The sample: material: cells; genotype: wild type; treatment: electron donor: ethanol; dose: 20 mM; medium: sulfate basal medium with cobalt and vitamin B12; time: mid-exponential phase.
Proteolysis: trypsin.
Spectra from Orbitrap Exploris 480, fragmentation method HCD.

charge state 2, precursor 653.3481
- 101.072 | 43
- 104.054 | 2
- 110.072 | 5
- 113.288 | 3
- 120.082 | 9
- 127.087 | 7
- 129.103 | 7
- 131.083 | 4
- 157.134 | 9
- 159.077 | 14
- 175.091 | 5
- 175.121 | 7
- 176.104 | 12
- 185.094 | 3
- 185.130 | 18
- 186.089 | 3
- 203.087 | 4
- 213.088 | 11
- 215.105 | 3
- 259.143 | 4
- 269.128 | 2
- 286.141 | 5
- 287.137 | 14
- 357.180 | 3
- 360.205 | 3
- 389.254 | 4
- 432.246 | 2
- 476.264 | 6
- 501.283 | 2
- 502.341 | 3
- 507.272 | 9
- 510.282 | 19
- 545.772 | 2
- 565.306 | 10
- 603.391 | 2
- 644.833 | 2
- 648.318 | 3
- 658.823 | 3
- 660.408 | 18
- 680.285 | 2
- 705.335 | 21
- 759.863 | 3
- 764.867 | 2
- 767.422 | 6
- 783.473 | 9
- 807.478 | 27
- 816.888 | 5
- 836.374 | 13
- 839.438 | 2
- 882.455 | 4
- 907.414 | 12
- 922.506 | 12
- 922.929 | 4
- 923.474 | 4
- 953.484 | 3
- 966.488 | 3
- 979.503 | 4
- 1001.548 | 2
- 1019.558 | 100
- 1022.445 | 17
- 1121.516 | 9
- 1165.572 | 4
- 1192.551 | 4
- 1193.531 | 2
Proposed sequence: TGQPDFGTITIR, 99%
Mods: none; Chemical formula: C57H92N16O19; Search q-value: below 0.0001; Protein: NADPH-dependent 7-cyano-7-deazaguanine reductase (queF, A0A4P6HJR3); Order taken from the database: T1-G2, T10-I11
Explained peaks: [(101.072, "Imm-Q"), (120.082, "Imm-F"), (131.083, "a2"), (159.077, "b2"), (175.121, "y1"), (185.094, "int PD-CO"), (186.089, "int GQ"), (213.088, "int PD"), (259.143, "a3"), (269.128, "b3-H2O"), (287.137, "b3"), (389.254, "y3"), (501.283, "y9-H2O²⁺"), (502.341, "y4"), (510.282, "y9²⁺"), (565.306, "y10-H2O²⁺"), (603.391, "y5"), (644.833, "precursor-NH3²⁺"), (660.408, "y6"), (807.478, "y7"), (922.506, "y8"), (1001.548, "y9-H2O"), (1019.558, "y9")]
Probably mixed in: IAVDAMGGDFGPR [z=2] - b2 185.130, y4 476.264, y6 648.318, y7 705.335, y8 836.374, y9 907.414, y10 1022.445, y11 1121.516, y12 1192.551